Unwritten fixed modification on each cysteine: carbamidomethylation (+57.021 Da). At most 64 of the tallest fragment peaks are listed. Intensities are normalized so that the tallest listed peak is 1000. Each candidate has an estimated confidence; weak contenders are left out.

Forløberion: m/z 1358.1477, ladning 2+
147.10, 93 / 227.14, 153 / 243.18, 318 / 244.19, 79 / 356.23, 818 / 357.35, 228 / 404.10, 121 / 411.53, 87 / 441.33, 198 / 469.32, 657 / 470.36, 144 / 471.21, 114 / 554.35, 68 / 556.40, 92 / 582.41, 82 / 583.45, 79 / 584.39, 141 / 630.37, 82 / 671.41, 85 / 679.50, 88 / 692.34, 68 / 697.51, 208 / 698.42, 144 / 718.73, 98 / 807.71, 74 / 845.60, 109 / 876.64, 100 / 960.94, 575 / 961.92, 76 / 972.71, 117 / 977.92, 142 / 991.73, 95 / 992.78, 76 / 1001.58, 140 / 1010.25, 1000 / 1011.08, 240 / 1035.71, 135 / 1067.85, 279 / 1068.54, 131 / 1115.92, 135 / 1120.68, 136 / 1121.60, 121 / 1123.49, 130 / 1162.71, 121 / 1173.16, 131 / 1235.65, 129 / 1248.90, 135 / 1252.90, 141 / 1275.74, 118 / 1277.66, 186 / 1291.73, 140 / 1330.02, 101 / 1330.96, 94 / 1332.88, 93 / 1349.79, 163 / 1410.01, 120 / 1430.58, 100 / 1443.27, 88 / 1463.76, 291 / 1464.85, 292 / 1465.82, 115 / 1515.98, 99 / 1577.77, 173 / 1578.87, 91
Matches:
1. IELLIDPGTWNPMDEDM[Oxidation]VSADPIK | 98%
Mods: oxidation on M17; Precursor error: -0.4 ppm; From protein: Acetyl-coenzyme A carboxylase carboxyl transferase subunit beta, chloroplastic (accD, P56765); Position in protein: 262-285; Residues whose order the peaks leave open: I1-E2, P7-W10, D14-D16, M17-V18, S19-D21, P22-I23
Interpreted peaks: 147.10 = y1, 243.18 = b2, 356.23 = b3, 357.35 = y3, 441.33 = a4, 469.32 = b4, 470.36 = b4 iso1, 554.35 = a5, 582.41 = b5, 630.37 = y6, 679.50 = b6-H2O, 697.51 = b6, 876.64 = y8, 1010.25 = y18^2, 1120.68 = b10-H2O or y10, 1235.65 = y11, 1349.79 = b12, 1463.76 = y13, 1464.85 = y13 iso1, 1577.77 = y14

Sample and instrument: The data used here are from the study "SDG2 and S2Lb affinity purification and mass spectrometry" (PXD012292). The sample under study is from Arabidopsis thaliana. Sample details: material: seedlings; time: 10 days old. Protein cleavage by trypsin. The mass spectrometer was Orbitrap Fusion. Expect fragment mass errors of up to 0.5 m/z.